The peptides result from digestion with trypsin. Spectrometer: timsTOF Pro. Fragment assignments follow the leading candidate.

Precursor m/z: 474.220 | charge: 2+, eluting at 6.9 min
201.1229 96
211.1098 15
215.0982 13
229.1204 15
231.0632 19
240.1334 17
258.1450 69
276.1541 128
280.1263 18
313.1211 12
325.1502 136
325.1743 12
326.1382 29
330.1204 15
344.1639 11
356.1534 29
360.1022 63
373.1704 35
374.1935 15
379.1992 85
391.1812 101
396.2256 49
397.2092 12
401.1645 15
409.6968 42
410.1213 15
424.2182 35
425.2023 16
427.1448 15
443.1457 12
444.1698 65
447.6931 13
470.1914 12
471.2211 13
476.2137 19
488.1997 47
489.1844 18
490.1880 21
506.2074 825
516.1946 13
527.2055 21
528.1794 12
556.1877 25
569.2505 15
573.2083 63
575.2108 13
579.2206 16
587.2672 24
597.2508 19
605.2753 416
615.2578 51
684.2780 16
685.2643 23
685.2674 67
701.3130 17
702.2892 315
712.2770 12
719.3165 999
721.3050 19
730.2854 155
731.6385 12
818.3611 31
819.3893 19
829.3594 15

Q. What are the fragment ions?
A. [(276.1541, "y2"), (391.1812, "y3"), (506.2074, "y4"), (605.2753, "y5"), (719.3165, "y6"), (409.6968, "y7++"), (229.1204, "b2"), (258.1450, "y2-H2O"), (373.1704, "y3-H2O"), (488.1997, "y4-H2O"), (489.1844, "y4-NH3"), (587.2672, "y5-H2O"), (701.3130, "y6-H2O"), (702.2892, "y6-NH3"), (211.1098, "b2-H2O"), (325.1502, "b3-H2O"), (424.2182, "b4-H2O"), (425.2023, "b4-NH3"), (201.1229, "a2"), (360.1022, "internal DDE"), (444.1698, "internal NVDD")]

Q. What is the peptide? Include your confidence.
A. EVNVDDEK
Assignment confidence: very strong

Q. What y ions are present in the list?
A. y2, y3, y4, y5, y6 and y7.

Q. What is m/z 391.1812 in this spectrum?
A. m/z 391.1812 is labelled y3, which refers to the last 3 residues (DEK), charge 1+.

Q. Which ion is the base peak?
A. The annotation at m/z 719.3165 is y6, which stands for the last 6 residues (NVDDEK), charge 1+.

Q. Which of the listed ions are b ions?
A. b2.